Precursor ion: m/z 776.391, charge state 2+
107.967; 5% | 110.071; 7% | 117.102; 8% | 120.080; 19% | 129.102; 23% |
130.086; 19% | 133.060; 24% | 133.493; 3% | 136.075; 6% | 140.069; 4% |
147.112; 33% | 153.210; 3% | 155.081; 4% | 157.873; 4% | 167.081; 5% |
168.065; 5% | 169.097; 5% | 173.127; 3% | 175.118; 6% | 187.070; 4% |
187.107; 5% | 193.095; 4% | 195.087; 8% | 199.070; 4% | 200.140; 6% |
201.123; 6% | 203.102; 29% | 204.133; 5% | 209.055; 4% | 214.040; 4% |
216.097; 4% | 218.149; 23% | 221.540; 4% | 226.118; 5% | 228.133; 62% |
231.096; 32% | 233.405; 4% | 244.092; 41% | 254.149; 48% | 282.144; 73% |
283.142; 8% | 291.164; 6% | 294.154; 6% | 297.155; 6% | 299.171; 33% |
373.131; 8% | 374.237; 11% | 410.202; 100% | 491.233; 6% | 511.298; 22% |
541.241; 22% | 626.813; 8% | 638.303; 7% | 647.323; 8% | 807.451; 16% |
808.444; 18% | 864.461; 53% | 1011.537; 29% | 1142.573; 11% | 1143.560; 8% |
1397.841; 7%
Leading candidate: [-17.0265]-QAVQMFGPAQHGVAK
Probability: 0.99
Modifications: cyclisation to pyroglutamate on the N-terminus; Molecular formula: C69H106N20O19S; Calculated mass: 1550.7664 Da; Matched intensity: 69%; Bonds covered: 9 of 14; Measured neutral mass: 1550.767 Da
Fragment ions: y1 = 147.112, y2 = 218.149, y4 = 374.237, y5 = 511.298, y8 = 807.451, y9 = 864.461, y10 = 1011.537, y11 = 1142.573, b3 = 282.144, b4 = 410.202, b5 = 541.241, y1-H2O = 129.102, y1-NH3 = 130.086, y2-H2O = 200.140, y2-NH3 = 201.123, a2 = 155.081, a3 = 254.149, int PA = 169.097, int HG = 195.087, int GPA = 226.118, int VQ = 228.133, int HGV = 294.154, int PAQ = 297.155, int AVQ = 299.171, int PAQHG = 491.233, H immonium = 110.071, F immonium = 120.080

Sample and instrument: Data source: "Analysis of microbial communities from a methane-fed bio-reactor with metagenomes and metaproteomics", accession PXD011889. Proteins were cut into peptides with trypsin. These are HCD spectra acquired on Q Exactive Plus.